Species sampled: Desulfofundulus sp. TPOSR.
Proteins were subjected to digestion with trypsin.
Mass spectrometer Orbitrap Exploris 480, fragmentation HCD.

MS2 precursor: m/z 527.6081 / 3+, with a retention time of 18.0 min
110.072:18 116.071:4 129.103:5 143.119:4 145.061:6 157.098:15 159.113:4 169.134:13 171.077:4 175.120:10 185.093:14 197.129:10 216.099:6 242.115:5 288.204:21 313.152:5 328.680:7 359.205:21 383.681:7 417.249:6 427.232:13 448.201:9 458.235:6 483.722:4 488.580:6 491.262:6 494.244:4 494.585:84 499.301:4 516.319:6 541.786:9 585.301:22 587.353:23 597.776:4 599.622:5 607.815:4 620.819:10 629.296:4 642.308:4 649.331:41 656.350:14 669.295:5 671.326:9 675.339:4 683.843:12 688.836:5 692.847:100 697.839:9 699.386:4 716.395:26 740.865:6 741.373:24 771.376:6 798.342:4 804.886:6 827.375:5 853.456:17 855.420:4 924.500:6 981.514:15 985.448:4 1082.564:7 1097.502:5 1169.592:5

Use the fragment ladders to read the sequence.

At charge 3+, a precursor m/z of 527.6081 gives a neutral mass of 1579.802 Da.

From a start of water plus a proton (19.018), the y ions read from the C-terminal end:
y1 175.120: +156.102 = R
y2 288.204: +113.084 = L/I
y3 417.249: +129.045 = E
y4 516.319: +99.070 = V
y5 587.353: +71.034 = A
y6 716.395: +129.042 = E
y7 853.456: +137.061 = H
y8 924.500: +71.044 = A
y9 981.514: +57.014 = G
y10 1082.564: +101.050 = T
y11 1169.592: +87.028 = S
MH+ minus the last y ion: 411.22 = a gap, not read here

Sequence with mass gaps: (411.22 Da)STGAHEAVELR. L is written for L/I.

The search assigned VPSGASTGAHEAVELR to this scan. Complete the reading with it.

VPSGA weighs 411.212, for the gap of 411.22.
Whole peptide: calculated 1579.795 Da, measured 1579.802.

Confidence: high, 99%
Assigned peaks:
175.120 → y1 +R
288.204 → y2 +L
417.249 → y3 +E
516.319 → y4 +V
587.353 → y5 +A
716.395 → y6 +E
853.456 → y7 +H
427.232 → y7(2+)
924.500 → y8 +A
981.514 → y9 +G
491.262 → y9(2+)
1082.564 → y10 +T
541.786 → y10(2+)
1169.592 → y11 +S
585.301 → y11(2+)
620.819 → y12(2+) +A
649.331 → y13(2+) +G
692.847 → y14(2+) +S
741.373 → y15(2+) +P
494.585 → y15(3+)
197.129 → b2 +VP
683.843 → y14-18(2+)
169.134 → a2
145.061 → int(SG)
157.098 → int(PS-28)
185.093 → int(PS)
216.099 → int(SGA)
242.115 → int(PSG)
313.152 → int(PSGA)
110.072 → H immonium